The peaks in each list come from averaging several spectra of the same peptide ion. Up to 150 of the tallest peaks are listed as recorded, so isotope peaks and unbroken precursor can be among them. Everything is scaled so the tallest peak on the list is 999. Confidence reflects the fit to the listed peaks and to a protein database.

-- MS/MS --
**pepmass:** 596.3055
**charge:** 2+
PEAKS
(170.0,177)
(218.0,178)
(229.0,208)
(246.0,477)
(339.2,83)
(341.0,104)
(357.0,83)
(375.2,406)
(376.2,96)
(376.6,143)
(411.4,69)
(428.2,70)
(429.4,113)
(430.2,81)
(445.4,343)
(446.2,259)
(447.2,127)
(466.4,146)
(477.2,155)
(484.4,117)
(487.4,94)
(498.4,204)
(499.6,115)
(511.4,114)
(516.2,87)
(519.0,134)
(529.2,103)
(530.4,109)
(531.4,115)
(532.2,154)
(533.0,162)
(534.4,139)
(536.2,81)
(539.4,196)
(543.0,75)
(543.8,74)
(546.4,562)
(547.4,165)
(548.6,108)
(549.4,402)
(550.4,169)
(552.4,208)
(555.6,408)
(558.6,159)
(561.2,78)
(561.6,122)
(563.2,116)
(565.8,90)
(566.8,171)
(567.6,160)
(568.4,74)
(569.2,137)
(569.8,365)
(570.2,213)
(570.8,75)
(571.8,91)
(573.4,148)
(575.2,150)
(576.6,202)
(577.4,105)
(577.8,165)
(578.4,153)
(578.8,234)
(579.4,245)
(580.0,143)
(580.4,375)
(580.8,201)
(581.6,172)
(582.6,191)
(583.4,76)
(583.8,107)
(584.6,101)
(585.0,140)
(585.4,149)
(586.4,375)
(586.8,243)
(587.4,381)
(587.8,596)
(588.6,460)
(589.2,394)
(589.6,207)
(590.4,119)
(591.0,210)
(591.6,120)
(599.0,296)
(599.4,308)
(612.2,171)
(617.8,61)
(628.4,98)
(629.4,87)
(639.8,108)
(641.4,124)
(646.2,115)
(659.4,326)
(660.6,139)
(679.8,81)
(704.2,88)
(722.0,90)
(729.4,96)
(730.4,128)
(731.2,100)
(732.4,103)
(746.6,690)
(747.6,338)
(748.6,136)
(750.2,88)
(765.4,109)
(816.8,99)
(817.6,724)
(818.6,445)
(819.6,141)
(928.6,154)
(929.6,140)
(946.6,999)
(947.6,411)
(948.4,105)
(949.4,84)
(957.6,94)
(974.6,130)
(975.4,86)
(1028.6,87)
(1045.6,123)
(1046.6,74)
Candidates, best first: {"NMEASLTNLAK": "99%"}
Mods: none; Chemical formula: C49H86N14O18S; Calculated monoisotopic mass: 1190.5965 Da; Bond coverage: 8 of 10
Peak labels: 246.0 [b2], 375.2 [b3], 376.2 [b3 iso1], 428.2 [b4-H2O], 445.4 [y4], 516.2 [b5-NH3], 546.4 [y5], 547.4 [y5 iso1], 587.8 [parent-H2O²⁺], 628.4 [b6-H2O], 659.4 [y6], 660.6 [y6 iso1], 729.4 [b7-H2O or y7-NH3], 730.4 [b7-NH3], 746.6 [y7], 747.6 [y7 iso1], 817.6 [y8], 818.6 [y8 iso1], 946.6 [y9], 947.6 [y9 iso1], 974.6 [b9], 975.4 [b9 iso1], 1045.6 [b10], 1046.6 [b10 iso1]

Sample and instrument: Organism of origin: Danio rerio. Fragmentation used: CID. Fragment masses are of low resolution, good to about 0.5 m/z.